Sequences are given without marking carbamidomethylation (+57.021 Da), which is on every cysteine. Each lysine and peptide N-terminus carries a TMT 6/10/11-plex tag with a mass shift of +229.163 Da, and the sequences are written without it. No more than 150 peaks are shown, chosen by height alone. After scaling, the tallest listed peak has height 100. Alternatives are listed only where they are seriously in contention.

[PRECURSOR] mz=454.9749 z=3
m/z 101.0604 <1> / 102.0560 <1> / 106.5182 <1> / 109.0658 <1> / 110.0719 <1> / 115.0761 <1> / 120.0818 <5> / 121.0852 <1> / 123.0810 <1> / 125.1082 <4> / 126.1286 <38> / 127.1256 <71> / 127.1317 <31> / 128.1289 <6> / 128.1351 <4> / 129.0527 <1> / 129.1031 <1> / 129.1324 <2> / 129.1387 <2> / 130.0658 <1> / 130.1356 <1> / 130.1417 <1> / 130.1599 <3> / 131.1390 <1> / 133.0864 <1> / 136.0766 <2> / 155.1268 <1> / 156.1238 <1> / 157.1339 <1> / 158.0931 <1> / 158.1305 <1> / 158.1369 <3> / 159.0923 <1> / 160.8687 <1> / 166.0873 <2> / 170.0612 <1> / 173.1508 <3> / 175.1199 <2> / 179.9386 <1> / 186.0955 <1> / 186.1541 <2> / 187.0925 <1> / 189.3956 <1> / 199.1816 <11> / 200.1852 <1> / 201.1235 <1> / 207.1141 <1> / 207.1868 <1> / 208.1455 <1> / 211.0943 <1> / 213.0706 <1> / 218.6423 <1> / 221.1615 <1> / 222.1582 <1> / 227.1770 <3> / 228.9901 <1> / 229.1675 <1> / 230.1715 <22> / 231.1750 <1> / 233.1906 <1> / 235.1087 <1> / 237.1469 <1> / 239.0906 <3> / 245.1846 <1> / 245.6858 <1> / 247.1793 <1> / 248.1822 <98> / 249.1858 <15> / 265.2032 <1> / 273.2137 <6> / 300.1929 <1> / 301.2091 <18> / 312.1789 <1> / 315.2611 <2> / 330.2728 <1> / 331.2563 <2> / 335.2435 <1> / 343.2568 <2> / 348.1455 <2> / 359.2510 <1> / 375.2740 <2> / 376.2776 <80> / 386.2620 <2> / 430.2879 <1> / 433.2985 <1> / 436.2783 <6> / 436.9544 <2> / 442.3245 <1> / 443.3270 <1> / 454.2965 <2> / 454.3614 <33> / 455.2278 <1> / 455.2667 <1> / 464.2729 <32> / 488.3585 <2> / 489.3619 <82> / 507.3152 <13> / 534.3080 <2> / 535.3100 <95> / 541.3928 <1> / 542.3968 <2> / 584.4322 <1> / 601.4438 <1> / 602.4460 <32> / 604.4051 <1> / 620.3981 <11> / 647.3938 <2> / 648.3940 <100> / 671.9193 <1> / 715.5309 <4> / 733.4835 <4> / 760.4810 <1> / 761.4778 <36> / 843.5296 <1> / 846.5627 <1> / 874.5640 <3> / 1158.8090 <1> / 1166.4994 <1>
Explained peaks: reporter ion 126.1286, reporter ion 127.1256, reporter ion 127.1317, reporter ion 128.1289, reporter ion 128.1351, reporter ion 129.1324, reporter ion 129.1387, reporter ion 130.1356, reporter ion 130.1417, reporter ion 131.1390, imm(Y) 136.0766, int. LL-CO 199.1816, int. LL-CO isotope 200.1852, int. YA-CO 207.1141, int. LL 227.1770, cleaved tag 230.1715, cleaved tag isotope 231.1750, int. YA 235.1087, y2++ 245.1846, y2++ isotope 245.6858, a1 273.2137, b1 301.2091, y1-NH3 359.2510, y1 376.2776, a2 436.2783, b2 464.2729, y2 489.3619, a3 507.3152, b3 535.3100, y3-H2O 584.4322, y3 602.4460, a4 620.3981, b4 648.3940, y4 715.5309, a5 733.4835, b5 761.4778, a6 846.5627, b6 874.5640
ID: AYALLLLK - 99%
Mods: only the fixed ones
Formula: C61[13C]8H117N11[15N]2O14
Share of listed intensity explained: 76%
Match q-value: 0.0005
Observed mass: 1361.903 Da
Residues whose order the peaks leave open: none

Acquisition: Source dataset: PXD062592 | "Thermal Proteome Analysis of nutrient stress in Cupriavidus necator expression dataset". Sampled organism(s): Cupriavidus necator H16. Conditions of this sample: strain: H16; material: cells. Cleavage enzyme: trypsin. Data acquired on Q Exactive. The peak lists were processed by MaxQuant, which moves fragments of known charge to their 1+ m/z.